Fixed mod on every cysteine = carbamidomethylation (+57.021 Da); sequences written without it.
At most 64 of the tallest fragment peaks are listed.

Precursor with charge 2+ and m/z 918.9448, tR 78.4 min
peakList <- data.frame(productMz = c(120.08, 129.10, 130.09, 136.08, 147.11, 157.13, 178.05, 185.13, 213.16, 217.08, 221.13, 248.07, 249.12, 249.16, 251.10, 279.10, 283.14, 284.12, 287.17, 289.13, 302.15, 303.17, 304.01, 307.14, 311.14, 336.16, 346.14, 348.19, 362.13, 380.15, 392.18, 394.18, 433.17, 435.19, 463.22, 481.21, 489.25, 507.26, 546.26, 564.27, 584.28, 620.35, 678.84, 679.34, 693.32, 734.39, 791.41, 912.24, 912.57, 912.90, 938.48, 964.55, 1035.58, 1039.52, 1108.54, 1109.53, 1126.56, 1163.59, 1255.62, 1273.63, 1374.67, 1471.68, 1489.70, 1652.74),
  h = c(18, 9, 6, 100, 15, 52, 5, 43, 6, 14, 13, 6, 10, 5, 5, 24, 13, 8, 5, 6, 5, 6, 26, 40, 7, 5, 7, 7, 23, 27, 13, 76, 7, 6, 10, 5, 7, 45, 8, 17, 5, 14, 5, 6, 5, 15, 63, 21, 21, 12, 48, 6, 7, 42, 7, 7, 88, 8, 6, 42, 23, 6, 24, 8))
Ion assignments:
| m/z | ion |
|---|---|
| 147.11 | y(1)+ |
| 307.14 | y(2)+ |
| 394.18 | y(3)+ |
| 507.26 | y(4)+ |
| 620.35 | y(5)+ |
| 734.39 | y(6)+ |
| 791.41 | y(7)+ |
| 938.48 | y(8)+ |
| 1039.52 | y(9)+ |
| 1126.56 | y(10)+ |
| 1273.63 | y(11)+ |
| 1374.67 | y(12)+ |
| 1489.70 | y(13)+ |
| 185.13 | b(2)+ |
| 348.19 | b(3)+ |
| 463.22 | b(4)+ |
| 564.27 | b(5)+ |
| 129.10 | y(1)-H2O+ |
| 130.09 | y(1)-NH3+ |
| 289.13 | y(2)-H2O+ |
| 489.25 | y(4)-H2O+ |
| 1108.54 | y(10)-H2O+ |
| 1109.53 | y(10)-NH3+ |
| 1255.62 | y(11)-H2O+ |
| 678.84 | y(12)-H2O++ |
| 1471.68 | y(13)-H2O+ |
| 546.26 | b(5)-H2O+ |
| 693.32 | b(6)-H2O+ |
| 157.13 | a(2)+ |
| 217.08 | internal DT |
| 221.13 | internal TF-CO |
| 248.07 | internal SC |
| 249.12 | internal TF |
| 251.10 | internal YD-CO |
| 279.10 | internal YD |
| 336.16 | internal TFS |
| 362.13 | internal YDT-H2O |
| 380.15 | internal YDT |
| 392.18 | internal LYD |
| 120.08 | F immonium |
| 136.08 | Y immonium |
| 679.34 | y(12)-H2O++ 13C |
Plausible peptides:
#1 ALYDTFSTFGNILSCK: 99%
Chemical formula: C83H125N19O26S
Intensity explained: 83%
Bonds covered: 14 of 15
Protein match: Polyadenylate-binding protein 1-like (PABPC1L, Q4VXU2)
Location: 114-129
Organism: Homo sapiens
Stretches of unproven order: A1-L2

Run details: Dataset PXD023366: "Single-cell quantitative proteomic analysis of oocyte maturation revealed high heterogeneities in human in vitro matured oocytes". Biological source: Homo sapiens. Recorded for this sample: material: oocyte (single cell); time: metaphase II; treatment: in vitro maturation. Enzymatic digestion was performed using trypsin. Spectra were acquired by HCD fragmentation; the instrument was Q Exactive HF.